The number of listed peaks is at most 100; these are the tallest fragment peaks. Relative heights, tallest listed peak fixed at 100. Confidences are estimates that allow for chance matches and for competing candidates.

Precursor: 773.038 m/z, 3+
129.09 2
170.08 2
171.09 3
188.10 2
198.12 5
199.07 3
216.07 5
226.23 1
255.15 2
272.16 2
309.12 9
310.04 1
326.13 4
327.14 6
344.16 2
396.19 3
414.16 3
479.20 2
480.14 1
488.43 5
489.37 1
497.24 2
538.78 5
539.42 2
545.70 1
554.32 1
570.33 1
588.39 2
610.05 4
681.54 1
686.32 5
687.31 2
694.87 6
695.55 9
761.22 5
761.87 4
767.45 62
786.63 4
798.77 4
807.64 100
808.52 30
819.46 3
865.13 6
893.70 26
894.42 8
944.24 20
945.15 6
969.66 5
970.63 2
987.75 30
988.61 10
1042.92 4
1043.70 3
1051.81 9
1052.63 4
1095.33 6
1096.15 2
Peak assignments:
819.46  y7
488.43  y8 2+ +R
610.05  y10 2+ +QD
694.87  y12 2+ +GL
807.64  y14 2+ +PQ
538.78  y14 3+
865.13  y15 2+ +D
944.24  y17 2+ +TG
987.75  y18 2+ +S
1051.81  y19 2+ +Q
1095.33  y20 2+ +S
216.07  b2 +QS
344.16  b3 +Q
198.12  b2-H2O
326.13  b3-H2O
327.14  b3-NH3
414.16  b4-NH3
893.70  y16 2+ or b17 2+
767.45  parent-H2O 3+
Top candidate: QSQSTGDPQGLQDRPSCFIPR - very strong, 99%
Bonds covered: 10 of 20; Taxon: Mus musculus; Neutral mass: 2316.092 Da

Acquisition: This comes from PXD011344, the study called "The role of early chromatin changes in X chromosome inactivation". Biological source: Mus musculus. Sample conditions: strain: TX1072 female embryonic stem cell line or derived clone; material: embryonic stem cell nuclear extract; extract: anti-FLAG immunoprecipitation, on-bead digest. The protease here was trypsin. Tandem mass spectra were obtained on Orbitrap Fusion by means of HCD fragmentation. Fragment m/z values are accurate only to about 0.5.